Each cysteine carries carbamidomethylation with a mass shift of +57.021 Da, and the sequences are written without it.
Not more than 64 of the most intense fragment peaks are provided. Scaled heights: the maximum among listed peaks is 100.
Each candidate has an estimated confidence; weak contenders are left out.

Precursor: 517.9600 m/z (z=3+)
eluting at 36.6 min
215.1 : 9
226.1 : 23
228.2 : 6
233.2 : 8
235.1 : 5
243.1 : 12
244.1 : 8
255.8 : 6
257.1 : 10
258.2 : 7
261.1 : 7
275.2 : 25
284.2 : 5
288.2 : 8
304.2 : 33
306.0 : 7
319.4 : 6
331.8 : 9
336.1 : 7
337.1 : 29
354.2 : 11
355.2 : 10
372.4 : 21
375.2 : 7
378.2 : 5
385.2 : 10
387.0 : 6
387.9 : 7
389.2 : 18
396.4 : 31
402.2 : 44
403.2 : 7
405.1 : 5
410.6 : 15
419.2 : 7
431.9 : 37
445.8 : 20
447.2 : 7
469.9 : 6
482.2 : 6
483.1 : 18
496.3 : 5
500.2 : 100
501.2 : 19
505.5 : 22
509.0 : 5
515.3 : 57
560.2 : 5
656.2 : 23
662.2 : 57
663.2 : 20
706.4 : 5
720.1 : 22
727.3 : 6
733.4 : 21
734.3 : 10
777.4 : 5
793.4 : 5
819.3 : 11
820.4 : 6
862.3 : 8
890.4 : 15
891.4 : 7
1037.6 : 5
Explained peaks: 288.2 [y2 +LR], 402.2 [y3 +N], 515.3 [y4 +L], 662.2 [y5 +F], 331.8 [y5²⁺], 733.4 [y6 +A], 720.1 [y11²⁺], 819.3 [b6], 410.6 [b6²⁺], 890.4 [b7 +A], 445.8 [b7²⁺], 1037.6 [b8 +F], 385.2 [y3-NH3], 656.2 [b5 or y10²⁺], 403.2 [y3 isotope], 663.2 [y5 isotope], 734.3 [y6 isotope], 820.4 [b6 isotope], 891.4 [b7 isotope]
Candidate peptides: {"LKREEYAFLNLR": "99%"}
Elemental formula: C71H114N20O19
From protein: Ribosomal large subunit pseudouridine synthase B (rluB, P35159)
Organism: Bacillus subtilis
Neutral mass: 1550.858 Da
Order not shown by the fragments: K2-Y6, L11-R12

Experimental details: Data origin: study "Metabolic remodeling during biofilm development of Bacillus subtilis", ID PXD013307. Taxon: Bacillus subtilis subsp. subtilis NCIB 3610 = ATCC 6051 = DSM 10. Enzyme: trypsin. Method used for fragmentation: HCD. The fragment scans are low resolution (about ±0.5 m/z).